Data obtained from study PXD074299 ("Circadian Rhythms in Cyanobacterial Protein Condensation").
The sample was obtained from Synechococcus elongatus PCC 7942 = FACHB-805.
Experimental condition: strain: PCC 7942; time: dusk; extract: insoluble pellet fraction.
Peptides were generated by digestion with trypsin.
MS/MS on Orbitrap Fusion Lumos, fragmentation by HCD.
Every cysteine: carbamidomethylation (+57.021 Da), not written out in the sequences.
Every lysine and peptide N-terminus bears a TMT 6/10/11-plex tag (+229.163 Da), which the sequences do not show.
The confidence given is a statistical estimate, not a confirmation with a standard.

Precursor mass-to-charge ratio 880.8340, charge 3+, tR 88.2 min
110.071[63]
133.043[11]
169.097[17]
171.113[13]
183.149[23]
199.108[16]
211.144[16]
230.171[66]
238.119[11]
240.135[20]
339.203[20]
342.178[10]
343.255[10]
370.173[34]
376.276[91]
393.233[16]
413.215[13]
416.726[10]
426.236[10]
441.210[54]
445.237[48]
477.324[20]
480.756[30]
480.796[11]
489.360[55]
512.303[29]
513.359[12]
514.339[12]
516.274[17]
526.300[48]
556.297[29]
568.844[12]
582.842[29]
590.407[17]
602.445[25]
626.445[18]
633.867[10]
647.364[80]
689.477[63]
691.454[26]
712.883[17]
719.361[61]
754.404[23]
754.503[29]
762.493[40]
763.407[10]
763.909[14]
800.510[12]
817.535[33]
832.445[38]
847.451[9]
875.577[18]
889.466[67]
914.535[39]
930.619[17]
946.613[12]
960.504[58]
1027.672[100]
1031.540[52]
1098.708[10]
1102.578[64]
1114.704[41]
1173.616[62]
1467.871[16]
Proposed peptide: YYYIGAAAAPTGNAPLQSLLK
Match confidence: 99%
Mods: only the fixed ones; Elemental formula: C118[13C]8H196N26[15N]2O33; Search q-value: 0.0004; Organism: Synechococcus elongatus; Neutral mass: 2639.480 Da
Labelled peaks:
110.071[63] none
133.043[11] none
169.097[17] internal AP
171.113[13] internal IG
183.149[23] internal PL-CO
199.108[16] internal PT
211.144[16] internal PL
230.171[66] cleaved tag
238.119[11] none
240.135[20] internal AAP
339.203[20] internal PLQ
342.178[10] none
343.255[10] none
370.173[34] internal PTGN
376.276[91] y1
393.233[16] b1
413.215[13] none
416.726[10] none
426.236[10] internal PLQS
441.210[54] internal PTGNA
445.237[48] none
477.324[20] none
480.756[30] none
480.796[11] none
489.360[55] y2
512.303[29] none
513.359[12] none
514.339[12] y7 2+
516.274[17] none
526.300[48] none
556.297[29] b2
568.844[12] none
582.842[29] none
590.407[17] none
602.445[25] y3
626.445[18] none
633.867[10] none
647.364[80] none
689.477[63] y4
691.454[26] none
712.883[17] none
719.361[61] b3
754.404[23] none
754.503[29] none
762.493[40] none
763.407[10] none
763.909[14] none
800.510[12] y5-NH3
817.535[33] y5
832.445[38] b4
847.451[9] none
875.577[18] none
889.466[67] b5
914.535[39] none
930.619[17] y6
946.613[12] none
960.504[58] b6
1027.672[100] y7
1031.540[52] b7
1098.708[10] y8
1102.578[64] b8
1114.704[41] none
1173.616[62] b9
1467.871[16] y12